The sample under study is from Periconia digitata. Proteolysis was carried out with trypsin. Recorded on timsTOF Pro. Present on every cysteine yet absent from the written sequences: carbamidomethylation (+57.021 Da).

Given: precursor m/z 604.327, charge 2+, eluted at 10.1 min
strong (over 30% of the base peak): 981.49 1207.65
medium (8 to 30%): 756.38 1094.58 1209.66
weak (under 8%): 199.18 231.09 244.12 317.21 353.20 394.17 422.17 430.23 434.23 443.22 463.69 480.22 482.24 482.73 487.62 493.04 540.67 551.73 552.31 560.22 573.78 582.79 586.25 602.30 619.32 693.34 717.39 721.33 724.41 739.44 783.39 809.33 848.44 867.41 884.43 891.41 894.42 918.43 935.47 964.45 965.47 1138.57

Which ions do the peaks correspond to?
ion	m/z
y8	981.49
precursor	1207.65
y9	1094.58
y6	756.38
y8-NH3²⁺	482.73
y7	884.43
y5	619.32
b6	717.39
y8-NH3	964.45
y2-NH3	244.12
a2	199.18
b7	848.44
y5-NH3	602.30
y7-NH3	867.41

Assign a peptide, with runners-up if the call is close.
ILPQHQMVNK (prob. 0.99)

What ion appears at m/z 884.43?
You are looking at y7 at m/z 884.43, which corresponds to the last 7 residues (QHQMVNK), charge 1+.

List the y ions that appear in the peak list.
y5, y6, y7, y8 and y9.

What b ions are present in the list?
b6 and b7.

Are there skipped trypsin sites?
No missed cleavages.